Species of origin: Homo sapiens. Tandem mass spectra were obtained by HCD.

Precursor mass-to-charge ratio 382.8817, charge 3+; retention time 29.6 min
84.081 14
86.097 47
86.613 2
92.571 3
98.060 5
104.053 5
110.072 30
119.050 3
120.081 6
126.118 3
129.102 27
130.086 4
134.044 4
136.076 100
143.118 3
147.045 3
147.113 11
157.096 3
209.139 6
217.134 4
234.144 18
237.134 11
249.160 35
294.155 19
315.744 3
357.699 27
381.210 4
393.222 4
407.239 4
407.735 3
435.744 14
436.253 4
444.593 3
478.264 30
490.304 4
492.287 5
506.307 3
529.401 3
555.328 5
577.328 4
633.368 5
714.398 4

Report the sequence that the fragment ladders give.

The neutral mass of the precursor (m/z 382.8817, 3+) is 1145.623 Da.

y series, read from the C-terminus, beginning at water plus a proton (19.018):
y1 147.113: +128.095 = K
y2 234.144: +87.031 = S
y3 381.210: +147.066 = F
y4 478.264: +97.054 = P
y5 577.328: +99.064 = V
y6 714.398: +137.070 = H
Spacing between the final y ion and MH+: 432.23 = an unassigned stretch

These singly charged ions give only part of the sequence: <gap 432.23>HVPFSK.

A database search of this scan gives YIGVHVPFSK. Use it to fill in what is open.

YIGV weighs 432.237, for the gap of 432.23.
Peptide mass: 1145.623 Da (calculated).

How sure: almost certain, 99%
Peak assignments:
| m/z | ion |
|---|---|
| 84.081 | imm K-17 |
| 86.097 | imm L/I |
| 110.072 | imm H |
| 120.081 | imm F |
| 129.102 | y1-18 |
| 130.086 | y1-17 |
| 136.076 | imm Y |
| 147.113 | y1 |
| 157.096 | int GV |
| 209.139 | int VH-28 |
| 234.144 | y2 |
| 237.134 | int VH |
| 249.160 | a2 |
| 294.155 | int GVH |
| 357.699 | y6^2+ |
| 381.210 | y3 |
| 393.222 | int GVHV |
| 407.239 | y7^2+ |
| 435.744 | y8^2+ |
| 478.264 | y4 |
| 492.287 | y9^2+ |
| 577.328 | y5 |
| 714.398 | y6 |